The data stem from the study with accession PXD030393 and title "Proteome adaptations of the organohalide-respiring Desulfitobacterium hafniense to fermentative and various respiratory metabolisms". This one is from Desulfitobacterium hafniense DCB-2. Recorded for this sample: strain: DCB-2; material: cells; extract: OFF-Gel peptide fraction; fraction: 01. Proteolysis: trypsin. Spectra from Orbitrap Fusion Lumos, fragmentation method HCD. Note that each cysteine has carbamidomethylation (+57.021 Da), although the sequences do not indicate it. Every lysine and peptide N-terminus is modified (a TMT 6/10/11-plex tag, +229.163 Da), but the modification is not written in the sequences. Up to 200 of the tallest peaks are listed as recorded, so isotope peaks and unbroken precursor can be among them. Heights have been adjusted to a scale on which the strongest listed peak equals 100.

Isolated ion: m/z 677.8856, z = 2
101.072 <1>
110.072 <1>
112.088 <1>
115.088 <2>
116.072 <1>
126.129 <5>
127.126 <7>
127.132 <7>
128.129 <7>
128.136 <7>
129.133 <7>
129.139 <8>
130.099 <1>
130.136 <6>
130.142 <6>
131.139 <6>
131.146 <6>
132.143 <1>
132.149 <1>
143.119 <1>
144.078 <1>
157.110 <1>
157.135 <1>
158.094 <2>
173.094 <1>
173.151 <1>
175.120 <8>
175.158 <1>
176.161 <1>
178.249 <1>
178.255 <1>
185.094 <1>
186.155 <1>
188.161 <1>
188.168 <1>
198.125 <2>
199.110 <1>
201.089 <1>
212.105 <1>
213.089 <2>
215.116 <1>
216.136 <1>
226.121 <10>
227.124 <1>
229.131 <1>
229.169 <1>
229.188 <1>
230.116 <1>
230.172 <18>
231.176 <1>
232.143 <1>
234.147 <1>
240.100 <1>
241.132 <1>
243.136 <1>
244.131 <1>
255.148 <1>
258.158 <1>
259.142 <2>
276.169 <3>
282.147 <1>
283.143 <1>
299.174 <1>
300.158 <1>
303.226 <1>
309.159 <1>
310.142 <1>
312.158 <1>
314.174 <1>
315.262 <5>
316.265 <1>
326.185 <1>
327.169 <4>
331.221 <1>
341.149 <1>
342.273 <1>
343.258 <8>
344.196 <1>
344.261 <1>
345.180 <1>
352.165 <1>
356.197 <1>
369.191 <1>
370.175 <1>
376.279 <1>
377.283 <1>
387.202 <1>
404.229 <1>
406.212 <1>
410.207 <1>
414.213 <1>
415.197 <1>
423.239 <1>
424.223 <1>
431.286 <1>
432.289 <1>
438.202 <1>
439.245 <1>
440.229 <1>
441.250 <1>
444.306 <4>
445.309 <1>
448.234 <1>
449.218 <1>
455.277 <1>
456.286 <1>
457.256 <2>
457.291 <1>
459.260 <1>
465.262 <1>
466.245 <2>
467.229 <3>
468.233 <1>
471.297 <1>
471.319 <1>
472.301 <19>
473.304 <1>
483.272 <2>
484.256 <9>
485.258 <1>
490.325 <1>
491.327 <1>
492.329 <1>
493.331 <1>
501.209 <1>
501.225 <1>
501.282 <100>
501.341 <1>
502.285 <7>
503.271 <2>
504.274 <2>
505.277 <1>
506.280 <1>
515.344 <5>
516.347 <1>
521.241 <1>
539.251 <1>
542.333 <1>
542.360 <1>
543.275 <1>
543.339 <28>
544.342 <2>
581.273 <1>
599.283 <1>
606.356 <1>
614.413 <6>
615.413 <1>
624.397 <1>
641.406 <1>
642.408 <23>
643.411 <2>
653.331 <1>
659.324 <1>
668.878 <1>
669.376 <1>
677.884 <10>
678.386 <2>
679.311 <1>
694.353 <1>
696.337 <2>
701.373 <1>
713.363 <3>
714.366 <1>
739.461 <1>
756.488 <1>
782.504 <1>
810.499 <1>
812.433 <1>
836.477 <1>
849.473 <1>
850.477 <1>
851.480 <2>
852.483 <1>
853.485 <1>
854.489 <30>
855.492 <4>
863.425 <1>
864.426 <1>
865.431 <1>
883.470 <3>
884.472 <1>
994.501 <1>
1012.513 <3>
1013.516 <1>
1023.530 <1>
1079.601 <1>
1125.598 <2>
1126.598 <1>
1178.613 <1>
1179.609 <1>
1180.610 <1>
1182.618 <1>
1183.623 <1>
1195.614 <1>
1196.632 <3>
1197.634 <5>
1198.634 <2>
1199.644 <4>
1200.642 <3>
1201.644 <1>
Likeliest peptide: LEAVPDPQTR, probability 99%
Mods: only the fixed ones; Chemical formula: C56[13C]4H100N15[15N]O19; Error: +8.2 ppm; Intensity explained: 84%; Protein's organism: Desulfitobacterium hafniense
Identified fragments: 101.07: Q immonium | 112.09: R-NH3 immonium | 126.13: reporter ion | 127.13: reporter ion | 127.13: reporter ion | 128.13: reporter ion | 128.14: reporter ion | 129.13: reporter ion | 129.14: reporter ion | 130.14: reporter ion | 130.14: reporter ion | 131.14: reporter ion | 131.15: reporter ion | 132.14: reporter ion M+1 | 132.15: reporter ion M+1 | 157.11: y1-H2O+ | 158.09: y1-NH3+ | 173.09: int(EA-CO) | 175.12: y1+ | 185.09: int(PD-CO) | 198.13: int(PQ-CO) | 201.09: int(EA) | 212.11: int(QT-H2O) | 213.09: int(PD) | 226.12: int(PQ) | 227.12: int(PQ) M+1 | 230.12: int(QT) | 230.17: intact tag | 231.18: intact tag M+1 | 258.16: y2-H2O+ | 259.14: y2-NH3+ | 276.17: y2+ | 282.15: int(EAV-H2O) | 300.16: int(EAV) | 309.16: int(PQT-H2O) | 310.14: int(PDP) | 312.16: int(VPD) | 315.26: a1+ | 316.27: a1+ M+1 | 327.17: int(PQT) | 341.15: int(DPQ) | 343.26: b1+ | 344.26: b1+ M+1 | 387.20: y3-NH3+ | 404.23: y3+ | 438.20: int(PDPQ) | 444.31: a2+ | 445.31: a2+ M+1 | 472.30: b2+ | 473.30: b2+ M+1 | 483.27: y4-H2O+ | 484.26: y4-NH3+ | 485.26: y4-NH3+ M+1 | 501.28: y4+ | 502.29: y4+ M+1 | 515.34: a3+ | 516.35: a3+ M+1 | 539.25: int(PDPQT) | 543.34: b3+ | 544.34: b3+ M+1 | 599.28: y5-NH3+ | 614.41: a4+ | 615.41: a4+ M+1 | 624.40: b4-H2O+ | 642.41: b4+ | 643.41: b4+ M+1 | 668.88: parent-H2O++ | 669.38: parent-H2O++ M+1 | 677.88: parent++ | 678.39: parent++ M+1 | 696.34: y6-NH3+ | 713.36: y6+ | 714.37: y6+ M+1 | 739.46: b5+ | 812.43: y7+ | 836.48: b6-H2O+ | 854.49: b6+ | 855.49: b6+ M+1 | 883.47: y8+ | 884.47: y8+ M+1 | 994.50: y9-H2O+ | 1012.51: y9+ | 1013.52: y9+ M+1 | 1079.60: b8+